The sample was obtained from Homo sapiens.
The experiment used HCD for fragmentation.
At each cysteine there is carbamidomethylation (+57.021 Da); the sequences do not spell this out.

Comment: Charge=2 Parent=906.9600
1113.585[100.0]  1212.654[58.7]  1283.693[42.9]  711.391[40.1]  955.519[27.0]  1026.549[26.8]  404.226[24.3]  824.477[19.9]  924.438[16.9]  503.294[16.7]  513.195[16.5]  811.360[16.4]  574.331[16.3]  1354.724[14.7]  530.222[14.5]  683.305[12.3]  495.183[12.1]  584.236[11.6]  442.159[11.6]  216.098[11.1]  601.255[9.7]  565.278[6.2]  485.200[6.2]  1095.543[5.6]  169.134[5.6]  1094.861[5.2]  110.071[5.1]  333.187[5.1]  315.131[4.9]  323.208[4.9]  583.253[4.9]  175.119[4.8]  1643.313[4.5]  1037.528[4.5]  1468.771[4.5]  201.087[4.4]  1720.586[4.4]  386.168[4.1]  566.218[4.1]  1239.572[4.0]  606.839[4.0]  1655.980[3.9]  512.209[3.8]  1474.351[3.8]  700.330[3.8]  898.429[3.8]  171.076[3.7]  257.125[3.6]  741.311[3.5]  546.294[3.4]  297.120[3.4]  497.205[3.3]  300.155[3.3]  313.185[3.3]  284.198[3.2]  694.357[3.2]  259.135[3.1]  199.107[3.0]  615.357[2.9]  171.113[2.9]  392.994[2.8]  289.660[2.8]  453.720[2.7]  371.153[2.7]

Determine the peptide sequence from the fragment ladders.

With m/z 906.9600 and charge 2+, the precursor has a neutral mass of 1811.905 Da.

y ladder as read from the C-terminus, with water plus a proton (19.018) as the base:
y1 175.119: +156.101 = R
y3 333.187: +158.068 = a gap that fits A + S, or G + T (order open)
y4 404.226: +71.039 = A
y5 503.294: +99.068 = V
y6 574.331: +71.037 = A
y7 711.391: +137.060 = H
y8 824.477: +113.086 = L/I
y9 955.519: +131.042 = M
y10 1026.549: +71.030 = A
y11 1113.585: +87.036 = S
y12 1212.654: +99.069 = V
y13 1283.693: +71.039 = A
y14 1354.724: +71.031 = A
y15 1468.771: +114.047 = N
Whole peptide (MH+) minus the last y ion: 344.14 = unidentified residues

b series | from N-terminus | start H+ (1.007):
b? 216.098: +215.091 = a gap that fits N + T, or Q + S (order open)
b? 530.222: +314.124 = a gap that fits Q + W (order open)
b? 601.255: +71.033 = A
b? 700.330: +99.075 = V
b? 1239.572: +539.242 = unidentified residues

Given the precursor mass, the b ion at 216.098 and the y ion at 1468.771 break bonds that are 129.05 apart: E

Reading, N- to C-terminus: <215.091>ENAAVSAMLHAVA<158.068>R (unresolved stretches are given as masses). L stands for leucine or isoleucine, which have the same mass.

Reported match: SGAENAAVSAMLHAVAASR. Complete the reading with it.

215.091 Da is SGA, whose residues add up to 215.091.
158.068 Da is AS, whose residues add up to 158.069.
Total: 1811.895 Da calculated, 1811.905 Da from the precursor.

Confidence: 0.99
Peaks accounted for: immonium H (110.07), internal AV (171.11), y(1) (175.12), internal AE (201.09), b(3) (216.10), internal NAA (257.13), internal AEN-H2O (297.12), internal AVAA (313.19), internal AEN (315.13), y(3) (333.19), internal AENA (386.17), y(4) (404.23), b(5)-NH3 (442.16), y(5) (503.29), b(6)-H2O (512.21), b(6)-NH3 (513.20), b(6) (530.22), y(6) (574.33), b(7)-H2O (583.25), b(7)-NH3 (584.24), b(7) (601.26), b(8)-NH3 (683.31), y(7)-NH3 (694.36), b(8) (700.33), y(7) (711.39), y(8) (824.48), y(9) (955.52), y(10) (1026.55), y(11) (1113.59), y(12) (1212.65), b(13) (1239.57), y(13) (1283.69), y(14) (1354.72), y(15) (1468.77)